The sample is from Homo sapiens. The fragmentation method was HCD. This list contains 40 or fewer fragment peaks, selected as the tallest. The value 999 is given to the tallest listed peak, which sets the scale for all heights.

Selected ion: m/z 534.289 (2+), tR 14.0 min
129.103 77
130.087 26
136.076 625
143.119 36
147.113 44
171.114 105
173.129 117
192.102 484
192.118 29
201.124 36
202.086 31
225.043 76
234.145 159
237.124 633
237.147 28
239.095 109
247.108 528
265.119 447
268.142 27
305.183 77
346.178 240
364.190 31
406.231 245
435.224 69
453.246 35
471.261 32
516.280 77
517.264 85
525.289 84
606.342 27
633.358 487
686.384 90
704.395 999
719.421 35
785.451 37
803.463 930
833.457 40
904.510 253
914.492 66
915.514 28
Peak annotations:
147.113	y1
234.145	y2
305.183	y3
406.231	y4
633.358	y6
704.395	y7
803.463	y8
904.510	y9
265.119	b2
364.190	b3
435.224	b4
129.103	y1-18
130.087	y1-17
517.264	y5-17
686.384	y7-18
785.451	y8-18
247.108	b2-18
346.178	b3-18
516.280	b5-18
237.124	a2
525.289	p-18^2
143.119	internal VA-28
171.114	internal VA
173.129	internal TV-28
201.124	internal TV
136.076	Y immonium
Candidate: YTVAVQTASK (prob. 0.99)
Modifications: none
Chemical formula: C47H78N12O16
Monoisotopic mass: 1066.5659 Da
Bonds covered: 8 of 9
Source protein: Phytanoyl-CoA hydroxylase-interacting protein-like (PHYHIPL, Q96FC7)
Protein's organism: Homo sapiens
Neutral mass: 1066.563 Da
Order taken from the database: V5-Q6